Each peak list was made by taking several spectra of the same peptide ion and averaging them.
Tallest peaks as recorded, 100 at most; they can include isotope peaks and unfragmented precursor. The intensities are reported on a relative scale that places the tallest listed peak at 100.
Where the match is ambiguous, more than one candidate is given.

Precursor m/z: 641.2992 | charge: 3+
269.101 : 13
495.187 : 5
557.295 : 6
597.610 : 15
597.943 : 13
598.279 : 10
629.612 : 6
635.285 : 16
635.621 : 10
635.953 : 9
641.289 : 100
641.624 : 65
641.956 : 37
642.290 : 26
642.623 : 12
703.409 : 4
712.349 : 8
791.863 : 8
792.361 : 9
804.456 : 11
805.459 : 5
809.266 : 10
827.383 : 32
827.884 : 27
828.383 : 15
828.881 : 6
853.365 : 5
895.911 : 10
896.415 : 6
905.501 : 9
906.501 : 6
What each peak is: 641.29 = precursor(3+), 641.62 = precursor(3+)+i, 641.96 = precursor(3+)+2i, 827.38 = y(16)(2+), 827.88 = y(16)(2+)+i, 642.29 = precursor(3+)+3i, 635.29 = precursor-18(3+), 597.61 = y(17)(3+), 828.38 = y(16)(2+)+2i, 269.10 = b(2), 597.94 = y(17)(3+)+i, 804.46 = y(8), 598.28 = y(17)(3+)+2i, 809.27 = b(7), 895.91 = y(17)(2+), 635.62 = precursor-18(3+)+i, 905.50 = y(9), 792.36 = y(15)(2+)+i, 635.95 = precursor-18(3+)+2i, 791.86 = y(15)(2+), 557.30 = y(11)(2+), 896.42 = y(17)(2+)+i, 828.88 = y(16)(2+)+3i, 906.50 = y(9)+i, 805.46 = y(8)+i, 703.41 = y(7)
Possible sequences:
  MHAC[Carbamidomethyl]GHDAHTTMLLGAAK (probable, 90%)
Modified residues: carbamidomethylation on C4
Chemical formula: C79H128N26O24S3
Calculated monoisotopic mass: 1920.8757 Da
Intensity explained: 93%

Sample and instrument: The sample is from Zea mays. Ion dissociation was performed by CID.